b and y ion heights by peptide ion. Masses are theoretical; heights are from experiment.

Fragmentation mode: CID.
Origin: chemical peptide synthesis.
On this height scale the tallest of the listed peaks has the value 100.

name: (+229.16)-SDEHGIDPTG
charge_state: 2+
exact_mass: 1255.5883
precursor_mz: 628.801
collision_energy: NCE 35
mass/charge	I (%)	assignment
274.140	33.0	y3
378.180	13.0	b5++
389.167	13.0	y4
432.229	17.0	b2
434.722	6.0	b6++
470.704	1.0	y9++
492.235	100.0	b7++
502.251	2.0	y5
540.762	15.0	b8++
559.272	7.0	y6
561.272	10.0	b3
591.285	27.0	b9++
696.331	3.0	y7
698.331	14.0	b4
755.352	5.0	b5
825.374	6.0	y8
868.436	32.0	b6
983.463	80.0	b7

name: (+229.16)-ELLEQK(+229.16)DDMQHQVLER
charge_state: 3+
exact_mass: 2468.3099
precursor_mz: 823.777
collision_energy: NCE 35
mass/charge	I (%)	assignment
304.162	1.0	y2
359.213	14.0	b1
391.219	2.0	y6++
417.246	7.0	y3
472.297	14.0	b2
516.314	7.0	y4
520.769	2.0	y8++
578.282	3.0	y9++
585.381	12.0	b3
600.374	24.0	b6++
635.796	4.0	y10++
644.373	13.0	y5
657.887	51.0	b7++
714.424	30.0	b4
715.401	100.0	b8++
780.921	6.0	b9++
781.432	37.0	y6
814.425	30.0	y11++
842.482	4.0	b5
844.950	31.0	b10++
878.454	21.0	y12++
909.490	6.0	y7
913.480	22.0	b11++
942.975	7.0	y13++
977.509	13.0	b12++
999.517	20.0	y14++
1027.043	11.0	b13++
1040.531	65.0	y8
1056.059	32.0	y15++
1083.585	10.0	b14++
1148.106	40.0	b15++
1155.557	67.0	y9
1199.740	3.0	b6
1270.584	12.0	y10
1314.767	4.0	b7
1429.794	3.0	b8
1560.834	1.0	b9
1688.893	2.0	b10

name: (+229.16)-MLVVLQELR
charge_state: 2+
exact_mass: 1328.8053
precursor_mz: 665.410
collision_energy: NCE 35
mass/charge	I (%)	assignment
288.203	60.0	y2
361.211	39.0	b1
417.246	3.0	y3
474.295	48.0	b2
545.304	15.0	y4
573.363	72.0	b3
658.388	11.0	y5
672.432	71.0	b4
757.457	51.0	y6
785.516	48.0	b5
856.525	58.0	y7
913.574	36.0	b6
969.609	75.0	y8
1042.617	100.0	b7
1155.701	17.0	b8

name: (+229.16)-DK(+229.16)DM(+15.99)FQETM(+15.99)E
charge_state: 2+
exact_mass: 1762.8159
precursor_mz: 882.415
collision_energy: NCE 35
mass/charge	I (%)	assignment
295.096	1.0	y2
345.197	11.0	b1
396.144	3.0	y3
525.186	2.0	y4
620.326	6.0	b6++
653.245	18.0	y5
684.847	19.0	b7++
702.455	7.0	b2
735.371	16.0	b8++
800.313	7.0	y6
808.889	21.0	b9++
817.482	100.0	b3
947.349	17.0	y7
964.517	4.0	b4
1062.375	2.0	y8
1111.586	3.0	b5
1239.644	2.0	b6
1368.687	2.0	b7
1419.633	7.0	y9

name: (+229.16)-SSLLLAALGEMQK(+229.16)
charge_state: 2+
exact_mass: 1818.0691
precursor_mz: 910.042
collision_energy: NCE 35
mass/charge	I (%)	assignment
317.202	4.0	b1
376.276	26.0	y1
404.234	12.0	b2
503.284	2.0	y7++
504.334	15.0	y2
517.318	34.0	b3
538.802	2.0	y8++
595.344	1.0	y9++
630.402	65.0	b4
635.375	31.0	y3
651.886	2.0	y10++
708.428	2.0	y11++
743.486	80.0	b5
751.944	2.0	y12++
764.417	26.0	y4
814.524	80.0	b6
821.439	100.0	y5
885.561	72.0	b7
934.523	57.0	y6
998.645	53.0	b8
1005.560	67.0	y7
1055.666	18.0	b9
1076.597	73.0	y8
1184.709	23.0	b10
1189.681	48.0	y9
1302.765	23.0	y10
1315.749	9.0	b11
1415.849	7.0	y11
1443.808	10.0	b12
1502.881	7.0	y12

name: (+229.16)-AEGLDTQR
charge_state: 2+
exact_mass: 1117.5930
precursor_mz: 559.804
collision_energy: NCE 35
mass/charge	I (%)	assignment
175.119	7.0	y1
301.207	5.0	b1
303.178	2.0	y2
404.225	75.0	y3
430.250	13.0	b2
487.271	5.0	b3
519.252	2.0	y4
600.355	11.0	b4
689.358	12.0	y6
715.382	100.0	b5
816.430	6.0	b6
818.400	6.0	y7
944.489	10.0	b7